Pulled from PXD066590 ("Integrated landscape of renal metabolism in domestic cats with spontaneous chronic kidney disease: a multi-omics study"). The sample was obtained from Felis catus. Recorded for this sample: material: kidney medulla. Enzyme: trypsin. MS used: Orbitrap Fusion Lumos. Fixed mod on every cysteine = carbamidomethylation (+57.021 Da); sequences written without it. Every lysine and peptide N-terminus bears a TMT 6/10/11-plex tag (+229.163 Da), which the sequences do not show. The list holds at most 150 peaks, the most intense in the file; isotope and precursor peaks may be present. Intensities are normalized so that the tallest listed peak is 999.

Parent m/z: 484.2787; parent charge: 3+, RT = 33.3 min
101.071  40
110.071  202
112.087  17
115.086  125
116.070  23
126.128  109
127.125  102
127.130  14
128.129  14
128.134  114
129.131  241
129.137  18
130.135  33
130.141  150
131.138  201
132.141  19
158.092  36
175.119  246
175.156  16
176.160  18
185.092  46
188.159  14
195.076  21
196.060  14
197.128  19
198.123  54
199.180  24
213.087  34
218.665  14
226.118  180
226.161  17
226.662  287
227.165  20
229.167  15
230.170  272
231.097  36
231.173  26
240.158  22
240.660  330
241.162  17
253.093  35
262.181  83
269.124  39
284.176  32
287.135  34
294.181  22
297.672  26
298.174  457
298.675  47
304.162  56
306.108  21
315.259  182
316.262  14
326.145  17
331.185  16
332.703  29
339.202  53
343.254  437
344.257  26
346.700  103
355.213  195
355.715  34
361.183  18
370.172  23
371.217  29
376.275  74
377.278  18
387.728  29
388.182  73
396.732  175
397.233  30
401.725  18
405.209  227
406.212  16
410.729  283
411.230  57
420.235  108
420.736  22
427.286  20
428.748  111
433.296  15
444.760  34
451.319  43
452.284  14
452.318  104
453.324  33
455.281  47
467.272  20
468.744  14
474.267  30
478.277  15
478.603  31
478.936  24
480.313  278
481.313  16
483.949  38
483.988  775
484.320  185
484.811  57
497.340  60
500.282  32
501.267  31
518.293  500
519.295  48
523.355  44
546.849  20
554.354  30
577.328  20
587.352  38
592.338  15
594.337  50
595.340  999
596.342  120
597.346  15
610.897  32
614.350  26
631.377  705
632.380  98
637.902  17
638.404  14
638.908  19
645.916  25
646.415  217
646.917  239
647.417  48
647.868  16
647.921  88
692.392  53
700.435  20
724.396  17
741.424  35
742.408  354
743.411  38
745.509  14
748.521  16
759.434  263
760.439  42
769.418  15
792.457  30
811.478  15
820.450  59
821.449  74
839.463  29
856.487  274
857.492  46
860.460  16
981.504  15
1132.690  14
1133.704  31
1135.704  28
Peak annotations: 175.119: y1; 304.162: y2; 405.209: y3; 518.293: y4; 631.377: y5; 759.434: y6; 856.487: y7; 428.748: y7^2; 343.254: b1; 480.313: b2; 240.660: b2^2; 595.340: b3; 298.174: b3^2; 692.392: b4; 346.700: b4^2; 820.450: b5; 410.729: b5^2; 467.272: b6^2; 158.092: y1-NH3; 287.135: y2-NH3; 388.182: y3-NH3; 500.282: y4-H2O; 501.267: y4-NH3; 614.350: y5-NH3; 741.424: y6-H2O; 742.408: y6-NH3; 371.217: y6-H2O^2; 839.463: y7-NH3; 420.235: y7-NH3^2; 577.328: b3-H2O; 401.725: b5-H2O^2; 315.259: a1; 452.318: a2; 792.457: a5; 478.277: prec-H2O^3; 478.603: prec-NH3^3; 185.092: internal DP-CO; 198.123: internal PQ-CO; 213.087: internal DP; 226.118: internal PQ; 231.097: internal TE; 253.093: internal HD; 339.202: internal PQL; 452.284: internal PQLL; 101.071: immonium Q; 110.071: immonium H; 112.087: immonium R-NH3; 230.170: cleaved tag; 126.128: reporter; 127.125: reporter; 127.130: reporter; 128.129: reporter; 128.134: reporter; 129.131: reporter; 129.137: reporter; 130.135: reporter; 130.141: reporter; 131.138: reporter; 132.141: reporter M+1; 231.173: cleaved tag M+1; 241.162: b2^2 M+1; 298.675: b3^2 M+1; 316.262: a1 M+1; 344.257: b1 M+1; 406.212: y3 M+1; 411.230: b5^2 M+1; 420.736: y7-NH3^2 M+1; 453.324: a2 M+1; 478.936: prec-NH3^3 M+1; 481.313: b2 M+1; 519.295: y4 M+1; 596.342: b3 M+1; 597.346: b3 M+2; 632.380: y5 M+1; 743.411: y6-NH3 M+1; 760.439: y6 M+1; 857.492: y7 M+1
Best hit: IHDPQLLTER, probability 0.99
PTMs: only the fixed ones
Matched intensity: 70%
Cleavages seen: 9 of 9
Source protein: Aspartate--tRNA ligase, cytoplasmic (DARS1, A0ABI7YHC1)
Location: 432-441
Taxon: Felis catus
Measured neutral mass: 1449.814 Da